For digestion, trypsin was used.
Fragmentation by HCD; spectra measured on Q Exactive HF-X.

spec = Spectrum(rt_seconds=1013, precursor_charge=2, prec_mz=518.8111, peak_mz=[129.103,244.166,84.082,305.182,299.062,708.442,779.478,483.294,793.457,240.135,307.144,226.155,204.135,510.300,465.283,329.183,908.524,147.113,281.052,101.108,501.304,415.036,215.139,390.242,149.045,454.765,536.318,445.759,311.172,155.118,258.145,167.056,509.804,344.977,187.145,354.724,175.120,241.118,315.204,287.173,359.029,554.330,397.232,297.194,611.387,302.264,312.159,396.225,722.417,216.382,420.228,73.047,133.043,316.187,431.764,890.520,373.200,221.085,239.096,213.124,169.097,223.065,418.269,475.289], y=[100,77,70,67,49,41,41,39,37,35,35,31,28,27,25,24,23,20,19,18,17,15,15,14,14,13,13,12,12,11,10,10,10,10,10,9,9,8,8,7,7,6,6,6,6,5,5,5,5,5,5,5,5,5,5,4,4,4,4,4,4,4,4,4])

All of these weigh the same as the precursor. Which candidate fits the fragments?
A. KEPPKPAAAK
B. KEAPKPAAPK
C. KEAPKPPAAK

Which one? B, KEAPKPAAPK.

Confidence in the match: confident
Peak annotations: y1 at 147.113 | y2 at 244.166 | y3 at 315.204 | y5 at 483.294 | y6 at 611.387 | y7 at 708.442 | y7^2 at 354.724 | y8 at 779.478 | y8^2 at 390.242 | y9 at 908.524 | y9^2 at 454.765 | b2 at 258.145 | b3 at 329.183 | b5 at 554.330 | b7 at 722.417 | b8 at 793.457 | b8^2 at 397.232 | b9^2 at 445.759 | y1-H2O at 129.103 | y2-H2O at 226.155 | y3-H2O at 297.194 | b2-H2O at 240.135 | b2-NH3 at 241.118 | b3-H2O at 311.172 | b3-NH3 at 312.159 | b5-H2O at 536.318 | a1 at 101.108 | p-H2O^2 at 509.804 | p-NH3^2 at 510.300 | int AP at 169.097 | int PKPAA at 465.283 | imm. K-NH3 at 84.082